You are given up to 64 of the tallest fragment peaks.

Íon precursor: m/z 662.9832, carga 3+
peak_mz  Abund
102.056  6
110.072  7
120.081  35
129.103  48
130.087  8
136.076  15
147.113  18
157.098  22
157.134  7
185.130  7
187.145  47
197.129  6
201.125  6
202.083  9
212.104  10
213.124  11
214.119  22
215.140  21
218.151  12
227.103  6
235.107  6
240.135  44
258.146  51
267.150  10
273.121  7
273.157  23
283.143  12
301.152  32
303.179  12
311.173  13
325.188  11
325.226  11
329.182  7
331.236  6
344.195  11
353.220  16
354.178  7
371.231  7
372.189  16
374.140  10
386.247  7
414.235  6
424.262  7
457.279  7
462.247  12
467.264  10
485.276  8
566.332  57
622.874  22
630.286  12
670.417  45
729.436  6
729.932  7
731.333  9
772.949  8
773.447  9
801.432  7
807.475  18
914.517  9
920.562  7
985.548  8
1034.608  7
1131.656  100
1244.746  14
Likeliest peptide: FFGGYVPEM(ox)VLTPDDQR
P(correct): 0.60
Fragment assignments: 120.081 is imm. F, 136.076 is imm. Y, 630.286 is y5, 303.179 is y2, 267.150 is a2, 731.333 is y6, 102.056 is imm. E

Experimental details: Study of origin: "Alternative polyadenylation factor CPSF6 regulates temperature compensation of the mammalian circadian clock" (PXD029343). The sample was prepared from Homo sapiens. Conditions of this sample: strain: U-2 OS; material: cells. The proteins had been digested by trypsin. Mass spectrometer: Q Exactive HF. Fragmentation method: HCD.